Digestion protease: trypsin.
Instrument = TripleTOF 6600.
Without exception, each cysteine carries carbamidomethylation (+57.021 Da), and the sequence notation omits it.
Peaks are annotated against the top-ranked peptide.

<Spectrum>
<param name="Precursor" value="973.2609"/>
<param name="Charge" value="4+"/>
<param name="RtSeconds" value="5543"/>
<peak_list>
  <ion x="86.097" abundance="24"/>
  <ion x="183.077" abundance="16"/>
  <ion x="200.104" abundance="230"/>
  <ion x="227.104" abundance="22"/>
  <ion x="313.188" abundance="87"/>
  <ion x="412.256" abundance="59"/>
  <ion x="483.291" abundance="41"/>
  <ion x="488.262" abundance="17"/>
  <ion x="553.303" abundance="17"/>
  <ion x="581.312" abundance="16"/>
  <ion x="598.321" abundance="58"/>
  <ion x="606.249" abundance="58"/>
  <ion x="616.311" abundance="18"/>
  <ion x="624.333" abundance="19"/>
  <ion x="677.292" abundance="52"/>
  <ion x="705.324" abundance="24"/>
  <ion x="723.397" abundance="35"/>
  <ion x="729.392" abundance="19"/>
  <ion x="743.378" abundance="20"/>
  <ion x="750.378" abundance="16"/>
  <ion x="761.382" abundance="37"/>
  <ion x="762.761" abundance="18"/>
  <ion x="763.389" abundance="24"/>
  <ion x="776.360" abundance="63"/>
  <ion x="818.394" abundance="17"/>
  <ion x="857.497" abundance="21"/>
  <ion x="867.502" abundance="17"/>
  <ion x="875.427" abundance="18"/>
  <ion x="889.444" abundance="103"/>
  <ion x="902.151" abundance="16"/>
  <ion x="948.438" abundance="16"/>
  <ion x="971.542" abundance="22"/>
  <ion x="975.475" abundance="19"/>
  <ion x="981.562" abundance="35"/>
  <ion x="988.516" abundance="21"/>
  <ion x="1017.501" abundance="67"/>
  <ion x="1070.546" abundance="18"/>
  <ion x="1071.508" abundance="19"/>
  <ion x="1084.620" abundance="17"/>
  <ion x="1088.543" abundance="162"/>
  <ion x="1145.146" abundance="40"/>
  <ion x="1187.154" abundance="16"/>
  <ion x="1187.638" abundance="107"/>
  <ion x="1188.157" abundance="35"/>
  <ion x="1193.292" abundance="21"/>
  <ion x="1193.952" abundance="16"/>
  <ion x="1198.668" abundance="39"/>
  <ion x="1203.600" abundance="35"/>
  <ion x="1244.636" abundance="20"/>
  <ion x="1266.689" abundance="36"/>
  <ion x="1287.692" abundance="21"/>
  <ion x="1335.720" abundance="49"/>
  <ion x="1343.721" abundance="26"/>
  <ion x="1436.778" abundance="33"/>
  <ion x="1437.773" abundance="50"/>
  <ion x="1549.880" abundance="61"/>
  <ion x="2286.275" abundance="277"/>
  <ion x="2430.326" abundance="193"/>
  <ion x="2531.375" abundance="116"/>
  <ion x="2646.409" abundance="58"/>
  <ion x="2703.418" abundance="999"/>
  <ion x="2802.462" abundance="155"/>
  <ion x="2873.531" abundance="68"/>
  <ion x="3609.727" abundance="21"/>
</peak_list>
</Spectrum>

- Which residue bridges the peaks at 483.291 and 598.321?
  The residue mass of aspartate (D) is 115.027, which matches the gap of 115.030.

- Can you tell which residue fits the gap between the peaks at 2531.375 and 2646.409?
  Gap of 115.034 observed, consistent with residue mass 115.027 for aspartate (D).

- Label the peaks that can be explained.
    488.262 y_4
  616.311 y_5
  857.497 y_7
  971.542 y_8
  1084.620 y_9
  1198.668 y_10
  1335.720 y_11
  1436.778 y_12
  1549.880 y_13
  867.502 y_15^2+
  2286.275 y_20
  762.761 y_20^3+
  1187.154 y_21^2+
  2430.326 y_22
  2531.375 y_23
  2646.409 y_24
  2703.418 y_25
  2802.462 y_26
  2873.531 y_27
  1193.292 y_33^3+
  200.104 b_2
  313.188 b_3
  412.256 b_4
  483.291 b_5
  598.321 b_6
  761.382 b_7
  889.444 b_8
  1017.501 b_9
  1088.543 b_10
  1244.636 b_12
  1343.721 y_25-17^2+
  183.077 b_2-17
  743.378 b_7-18
  1071.508 b_10-17
  227.104 int PE
  553.303 int PEVQV
  624.333 int PEVQVA
  86.097 Imm-L/I
  1437.773 y_12 iso1

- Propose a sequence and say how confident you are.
  AQIVADYQQAVGDTGSPEVQVALLTHNINKLQGHFK 0.99